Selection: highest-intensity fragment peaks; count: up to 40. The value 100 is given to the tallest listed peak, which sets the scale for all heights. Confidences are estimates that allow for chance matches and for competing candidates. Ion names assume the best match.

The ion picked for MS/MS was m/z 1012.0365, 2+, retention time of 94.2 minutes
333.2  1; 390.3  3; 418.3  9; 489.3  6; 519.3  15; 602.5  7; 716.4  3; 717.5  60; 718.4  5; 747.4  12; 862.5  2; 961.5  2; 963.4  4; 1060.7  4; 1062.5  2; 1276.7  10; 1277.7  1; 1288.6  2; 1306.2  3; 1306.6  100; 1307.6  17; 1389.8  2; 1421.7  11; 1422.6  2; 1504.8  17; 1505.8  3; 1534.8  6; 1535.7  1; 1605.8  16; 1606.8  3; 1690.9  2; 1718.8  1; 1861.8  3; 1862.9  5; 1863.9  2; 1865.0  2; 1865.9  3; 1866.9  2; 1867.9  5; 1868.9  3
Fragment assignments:
333.2	y3+ +SAR
519.3	y5+ +GE
747.4	y7+ +LD
963.4	y9+ +TD
1062.5	y10+ +V
1306.6	y12+ +PF
1421.7	y13+ +D
1534.8	y14+ +L
1605.8	y15+ +A
418.3	b1+ +(+304.21)-I
489.3	b2+ +A
602.5	b3+ +L
717.5	b4+ +D
961.5	b6+ +PF
1060.7	b7+ +V
1276.7	b9+ +TD
1389.8	b10+ +L
1504.8	b11+ +D
1690.9	b13+ +GE
1288.6	y12-H2O+
390.3	a1+
718.4	b4+ isotope
1277.7	b9+ isotope
1307.6	y12+ isotope
1422.6	y13+ isotope
1505.8	b11+ isotope
1535.7	y14+ isotope
1606.8	y15+ isotope
Top hit: (+304.21)-IALDPFVTDLDGESAR
Reliability: 0.99
Calculated monoisotopic mass: 2022.0594 Da
Error: -0.5 ppm
Intensity explained: 90%
Cleavages seen: 10 of 15
Source protein: Putative cytochrome P450 hydroxylase (KY5_3596, A0A291QAY8)
Observed mass: 2022.058 Da

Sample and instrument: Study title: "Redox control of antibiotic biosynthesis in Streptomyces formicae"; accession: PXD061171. Sampled organism(s): Streptomyces formicae. Recorded for this sample: material: whole-cell biomass; medium: SFM agar; time: 5 days growth. The protease here was trypsin. Fragment spectra were generated by CID and measured on Orbitrap Eclipse. Expect fragment mass errors of up to 0.5 m/z.